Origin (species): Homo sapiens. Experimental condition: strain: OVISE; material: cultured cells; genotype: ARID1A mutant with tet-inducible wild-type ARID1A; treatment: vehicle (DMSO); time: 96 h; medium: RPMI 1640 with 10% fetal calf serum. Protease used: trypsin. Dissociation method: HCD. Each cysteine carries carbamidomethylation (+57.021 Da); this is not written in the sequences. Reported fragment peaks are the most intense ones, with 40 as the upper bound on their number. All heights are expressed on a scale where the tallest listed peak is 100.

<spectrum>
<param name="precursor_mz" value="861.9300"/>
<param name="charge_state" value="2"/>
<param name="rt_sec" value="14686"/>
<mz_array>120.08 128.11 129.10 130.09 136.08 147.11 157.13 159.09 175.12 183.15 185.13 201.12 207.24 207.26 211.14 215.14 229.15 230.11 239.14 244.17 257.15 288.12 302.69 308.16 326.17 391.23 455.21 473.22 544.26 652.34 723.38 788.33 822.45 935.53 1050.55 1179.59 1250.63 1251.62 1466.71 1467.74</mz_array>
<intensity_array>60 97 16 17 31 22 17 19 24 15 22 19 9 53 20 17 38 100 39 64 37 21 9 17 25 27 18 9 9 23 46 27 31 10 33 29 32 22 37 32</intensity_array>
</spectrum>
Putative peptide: (+42.01)-ITSEAEDLVANFFPK
Match confidence: 99%
Close rivals: none found
Monoisotopic mass: 1721.8512 Da | Matched intensity: 64% | Backbone bonds with an ion: 11 of 14 | Protein match: Proteasome activator complex subunit 3 (PSME3, P61289) | Protein's organism: Homo sapiens | Neutral mass: 1721.845 Da | Order taken from the database: I1-T2, S3-E4, N11-F12
Fragment assignments:
120.08  imm. F
128.11  a1
129.10  y1-H2O
130.09  y1-NH3
147.11  y1
229.15  a2
239.14  b2-H2O
244.17  y2
257.15  b2
288.12  internal SEA
326.17  b3-H2O
391.23  y3
455.21  b4-H2O
473.22  b4
544.26  b5
652.34  y5
723.38  y6
788.33  b7
822.45  y7
935.53  y8
1050.55  y9
1179.59  y10
1250.63  y11
1466.71  y13